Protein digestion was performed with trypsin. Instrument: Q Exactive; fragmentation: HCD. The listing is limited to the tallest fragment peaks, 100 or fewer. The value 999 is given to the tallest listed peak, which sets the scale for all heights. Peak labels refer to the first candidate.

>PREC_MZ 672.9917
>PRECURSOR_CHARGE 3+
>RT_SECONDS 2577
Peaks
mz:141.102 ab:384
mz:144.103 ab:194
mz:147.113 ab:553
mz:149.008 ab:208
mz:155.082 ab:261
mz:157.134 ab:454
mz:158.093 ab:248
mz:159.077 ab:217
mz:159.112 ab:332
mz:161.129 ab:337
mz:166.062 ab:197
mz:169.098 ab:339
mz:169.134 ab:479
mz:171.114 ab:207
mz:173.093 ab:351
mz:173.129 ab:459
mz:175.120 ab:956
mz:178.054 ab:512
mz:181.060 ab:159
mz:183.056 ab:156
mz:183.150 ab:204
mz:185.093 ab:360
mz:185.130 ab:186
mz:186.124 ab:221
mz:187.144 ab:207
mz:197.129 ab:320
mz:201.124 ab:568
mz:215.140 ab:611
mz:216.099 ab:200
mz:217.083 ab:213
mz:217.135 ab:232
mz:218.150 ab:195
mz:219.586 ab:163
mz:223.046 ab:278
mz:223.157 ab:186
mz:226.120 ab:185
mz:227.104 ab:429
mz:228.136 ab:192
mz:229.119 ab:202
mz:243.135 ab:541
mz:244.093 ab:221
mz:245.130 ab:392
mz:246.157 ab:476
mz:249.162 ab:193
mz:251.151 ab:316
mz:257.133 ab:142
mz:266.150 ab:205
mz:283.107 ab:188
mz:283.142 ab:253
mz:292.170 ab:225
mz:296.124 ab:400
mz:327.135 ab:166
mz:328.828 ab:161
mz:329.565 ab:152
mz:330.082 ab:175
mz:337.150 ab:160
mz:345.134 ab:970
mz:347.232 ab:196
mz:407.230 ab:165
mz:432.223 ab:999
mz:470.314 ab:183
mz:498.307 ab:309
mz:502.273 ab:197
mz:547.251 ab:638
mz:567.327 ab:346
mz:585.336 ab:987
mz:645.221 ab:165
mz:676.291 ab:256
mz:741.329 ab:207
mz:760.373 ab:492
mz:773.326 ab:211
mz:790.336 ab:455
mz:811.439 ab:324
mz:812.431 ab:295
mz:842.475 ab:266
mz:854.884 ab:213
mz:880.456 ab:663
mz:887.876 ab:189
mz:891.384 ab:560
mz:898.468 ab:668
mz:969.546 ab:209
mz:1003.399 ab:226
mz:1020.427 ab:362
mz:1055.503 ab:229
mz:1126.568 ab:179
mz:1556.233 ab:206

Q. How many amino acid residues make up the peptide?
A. 18 residues.

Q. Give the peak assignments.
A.
- 175.12: y1
- 246.16: y2
- 432.22: y4
- 547.25: y5
- 676.29: y6
- 790.34: y7
- 891.38: y8
- 1020.43: y9
- 498.31: b4
- 585.34: b5
- 811.44: b7
- 898.47: b8
- 158.09: y1-NH3
- 1003.40: y9-NH3
- 567.33: b5-H2O
- 880.46: b8-H2O
- 470.31: a4

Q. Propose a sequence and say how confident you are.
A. RVEISPESVETNEN(+0.98)GEAR [confident, 99%]

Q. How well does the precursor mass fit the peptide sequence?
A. The theoretical m/z is 672.9871, which gives an error of +6.8 ppm.

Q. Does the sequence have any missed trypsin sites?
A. The enzyme failed to cut after R1, giving a count of 1.

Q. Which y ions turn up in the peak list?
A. y1, y2, y4, y5, y6, y7, y8 and y9.